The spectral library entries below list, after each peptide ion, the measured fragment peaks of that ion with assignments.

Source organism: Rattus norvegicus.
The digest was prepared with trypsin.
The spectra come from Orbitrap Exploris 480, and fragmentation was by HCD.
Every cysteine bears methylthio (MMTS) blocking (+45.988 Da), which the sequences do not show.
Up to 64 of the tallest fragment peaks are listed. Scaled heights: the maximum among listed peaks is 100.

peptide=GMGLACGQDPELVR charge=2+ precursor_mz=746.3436
113.071 -- 7
116.070 -- 6
129.102 -- 4
143.081 -- 6
143.118 -- 8 "internal-GL-28"
147.113 -- 6
157.134 -- 5 "internal-LA-28"
161.074 -- 7 "a2"
161.092 -- 11
171.076 -- 5
171.113 -- 7 "internal-GL"
175.119 -- 10 "y1"
185.129 -- 4 "internal-LA"
189.068 -- 8 "b2"
189.087 -- 13
197.128 -- 3
228.099 -- 8
242.149 -- 6 "internal-GLA"
246.090 -- 31 "b3"
274.188 -- 4 "y2"
280.166 -- 3
299.171 -- 3
311.133 -- 3
317.128 -- 6
331.179 -- 18 "a4"
345.104 -- 4
354.213 -- 8
359.175 -- 6 "b4"
361.136 -- 4
367.198 -- 8
385.191 -- 3
387.271 -- 3 "y3"
402.217 -- 13 "a5"
430.212 -- 4 "b5"
480.278 -- 6
497.161 -- 3
503.209 -- 3
515.173 -- 4
529.222 -- 3
533.183 -- 3
567.320 -- 9
568.198 -- 5
586.210 -- 6
604.220 -- 4
613.367 -- 57 "y5"
681.282 -- 4
699.297 -- 4
717.303 -- 3
728.392 -- 14 "y6"
737.335 -- 3 "p-18^2+"
738.369 -- 4
777.450 -- 100
856.451 -- 7 "y7"
890.534 -- 21
913.472 -- 36 "y8"
961.572 -- 19
993.482 -- 3
1062.472 -- 67 "y9"
1076.600 -- 9
1133.506 -- 59 "y10"
1246.589 -- 2 "y11"
1248.645 -- 9
1303.613 -- 8 "y12"
1305.668 -- 24
Certainty: almost certain

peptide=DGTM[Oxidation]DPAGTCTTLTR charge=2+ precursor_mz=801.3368
175.119 -- 9 "y1"
183.149 -- 37
211.144 -- 16
237.036 -- 4
256.093 -- 11 "b3-18"
263.069 -- 10
265.032 -- 7
274.103 -- 11 "b3"
276.166 -- 18 "y2"
284.198 -- 4
326.171 -- 23
343.199 -- 3
346.110 -- 3 "internal-TM[Oxidation]D-18"
362.084 -- 25
364.118 -- 7 "internal-TM[Oxidation]D"
385.124 -- 4
403.127 -- 11 "b4-18"
421.140 -- 4 "b4"
447.174 -- 7
454.157 -- 6
454.233 -- 7
472.163 -- 4
475.173 -- 5
490.304 -- 3 "y4"
492.241 -- 15
500.145 -- 4
518.155 -- 12 "b5-18"
524.746 -- 4 "y10-18^2+"
533.756 -- 14 "y10^2+"
536.164 -- 12 "b5"
591.349 -- 3 "y5"
603.227 -- 3
607.265 -- 10
660.769 -- 7
669.276 -- 80
711.294 -- 3
718.264 -- 4
726.794 -- 4
735.324 -- 14
740.347 -- 11 "y6"
760.330 -- 4
769.339 -- 5 "p-64^2+"
841.396 -- 7 "y7"
852.454 -- 3
884.322 -- 35
898.408 -- 26 "y8"
911.376 -- 3
969.452 -- 12 "y9"
995.356 -- 9
1012.381 -- 29
1014.374 -- 3
1040.423 -- 6
1048.487 -- 5 "y10-18"
1066.501 -- 100 "y10"
1110.391 -- 7
1111.375 -- 3
1127.410 -- 94
1181.532 -- 30 "y11"
1187.480 -- 4
1219.548 -- 4
1240.498 -- 14
1266.568 -- 3
1337.544 -- 10
1338.569 -- 5
Certainty: almost certain

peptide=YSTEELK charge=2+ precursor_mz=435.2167
110.071 -- 37
112.087 -- 4
120.081 -- 19
127.086 -- 7
129.102 -- 31 "y1-18"
130.065 -- 3
130.086 -- 12 "y1-17"
136.076 -- 86 "imm. Y"
147.113 -- 18 "y1"
155.082 -- 5
157.133 -- 7
173.129 -- 6
175.087 -- 4
175.119 -- 12
178.086 -- 3
197.128 -- 3
199.180 -- 83
221.129 -- 4
223.108 -- 10 "a2"
227.175 -- 22
240.134 -- 4
244.094 -- 4
246.156 -- 4
249.159 -- 3
251.100 -- 9 "b2"
257.160 -- 10
258.140 -- 15
260.197 -- 7 "y2"
275.172 -- 15
287.063 -- 3
338.075 -- 6
371.238 -- 9
383.156 -- 3
384.161 -- 4
390.196 -- 8
412.190 -- 4
417.695 -- 4
418.051 -- 3
420.700 -- 4
426.253 -- 3
438.223 -- 4
439.274 -- 8
477.232 -- 11
478.234 -- 18
487.800 -- 9
495.193 -- 5
495.714 -- 3
600.266 -- 4
618.299 -- 4
619.331 -- 15 "y5"
621.304 -- 4
623.283 -- 4
624.283 -- 9
626.370 -- 4
640.294 -- 18
641.159 -- 3
641.296 -- 63
642.298 -- 100
670.337 -- 3
706.362 -- 26 "y6"
715.355 -- 12
719.349 -- 3
754.380 -- 16
755.382 -- 54
Certainty: highly likely